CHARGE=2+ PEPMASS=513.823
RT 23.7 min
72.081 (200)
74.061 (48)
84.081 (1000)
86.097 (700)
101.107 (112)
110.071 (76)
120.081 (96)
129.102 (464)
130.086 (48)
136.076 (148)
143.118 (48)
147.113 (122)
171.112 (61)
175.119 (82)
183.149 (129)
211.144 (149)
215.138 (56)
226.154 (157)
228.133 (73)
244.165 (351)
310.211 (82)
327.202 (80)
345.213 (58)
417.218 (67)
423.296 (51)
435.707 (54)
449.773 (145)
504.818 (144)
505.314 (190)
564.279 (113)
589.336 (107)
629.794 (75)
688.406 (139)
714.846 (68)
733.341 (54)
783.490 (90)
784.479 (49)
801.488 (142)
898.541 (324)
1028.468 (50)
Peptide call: KPLVLMTPK
Reliability: 0.99
Could also be: nothing close
PTMs: none
Chemical formula: C48H87N11O11S
Calculated monoisotopic mass: 1025.6307 Da
Share of listed intensity explained: 78%
Backbone bonds with an ion: 7 of 8
Precursor neutral mass: 1025.631 Da
Ion assignments:
| m/z | ion |
|---|---|
| 72.081 | imm. V |
| 74.061 | imm. T |
| 84.081 | imm. K-17 |
| 86.097 | imm. L/I |
| 101.107 | a1 |
| 129.102 | y1-18 |
| 130.086 | y1-17 |
| 147.113 | y1 |
| 211.144 | b4-17(2+) |
| 226.154 | b2 |
| 244.165 | y2 |
| 310.211 | internal-PLV |
| 327.202 | y3-18 |
| 345.213 | y3 |
| 423.296 | internal-PLVL |
| 449.773 | y8(2+) |
| 504.818 | precursor-18(2+) |
| 505.314 | precursor-17(2+) |
| 589.336 | y5 |
| 688.406 | y6 |
| 801.488 | y7 |
| 898.541 | y8 |

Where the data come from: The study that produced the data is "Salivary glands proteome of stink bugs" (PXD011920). Experimental condition: material: salivary glands (mature females); extract: soluble protein, trypsin digest. The protein sample was treated with trypsin for digestion. Which instrument? Q Exactive Plus.